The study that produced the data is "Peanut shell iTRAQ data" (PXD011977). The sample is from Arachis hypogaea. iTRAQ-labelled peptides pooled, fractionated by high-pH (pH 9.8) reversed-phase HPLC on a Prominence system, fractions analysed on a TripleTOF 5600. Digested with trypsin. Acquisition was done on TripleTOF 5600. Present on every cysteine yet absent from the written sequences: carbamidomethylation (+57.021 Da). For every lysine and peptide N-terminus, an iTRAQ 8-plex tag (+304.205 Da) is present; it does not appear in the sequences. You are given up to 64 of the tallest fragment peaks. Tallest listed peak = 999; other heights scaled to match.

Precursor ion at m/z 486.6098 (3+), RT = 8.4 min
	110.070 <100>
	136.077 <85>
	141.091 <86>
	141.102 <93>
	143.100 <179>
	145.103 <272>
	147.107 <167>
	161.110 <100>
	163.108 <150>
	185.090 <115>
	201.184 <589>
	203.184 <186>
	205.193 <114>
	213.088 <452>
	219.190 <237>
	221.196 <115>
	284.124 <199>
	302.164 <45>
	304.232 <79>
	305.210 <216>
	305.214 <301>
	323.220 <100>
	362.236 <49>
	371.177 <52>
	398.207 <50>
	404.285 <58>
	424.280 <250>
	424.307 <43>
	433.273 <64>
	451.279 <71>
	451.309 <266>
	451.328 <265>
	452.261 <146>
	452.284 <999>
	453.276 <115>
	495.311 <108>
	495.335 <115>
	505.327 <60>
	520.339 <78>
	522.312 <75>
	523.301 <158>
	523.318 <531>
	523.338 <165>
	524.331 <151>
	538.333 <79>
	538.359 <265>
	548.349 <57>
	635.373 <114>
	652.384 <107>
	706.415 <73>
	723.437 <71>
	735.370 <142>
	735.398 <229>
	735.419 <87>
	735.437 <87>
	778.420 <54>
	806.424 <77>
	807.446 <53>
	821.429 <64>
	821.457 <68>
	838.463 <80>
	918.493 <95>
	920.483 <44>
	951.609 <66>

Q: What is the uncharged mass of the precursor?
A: The neutral mass is 1456.808 Da, from (m/z − 1.00728) × 3.

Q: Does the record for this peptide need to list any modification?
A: No, nothing to report.

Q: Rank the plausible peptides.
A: FAPDANSK
Estimated confidence: high, 99%
Other possibilities: none close

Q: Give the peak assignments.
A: 284.124 [internal-APD], 305.214 [tag ion], 424.280 [a1], 451.328 [y1], 452.284 [b1], 495.335 [a2], 520.339 [y2-H2O], 523.318 [b2], 538.359 [y2], 635.373 [y3-NH3], 652.384 [y3], 706.415 [y4-NH3], 723.437 [y4], 735.398 [b4], 806.424 [b5], 821.429 [y5-NH3], 838.463 [y5], 918.493 [y6-NH3], 920.483 [b6]

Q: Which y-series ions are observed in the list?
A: y1, y2, y3, y4 and y5.

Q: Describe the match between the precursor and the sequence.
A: From the calculated m/z, 486.6118, an error of -4.1 ppm follows.

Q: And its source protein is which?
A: Phosphoglycerate kinase (Ahy_B08g090730, A0A444Y0K3), residues 359 to 366 (shared; other genes: 1).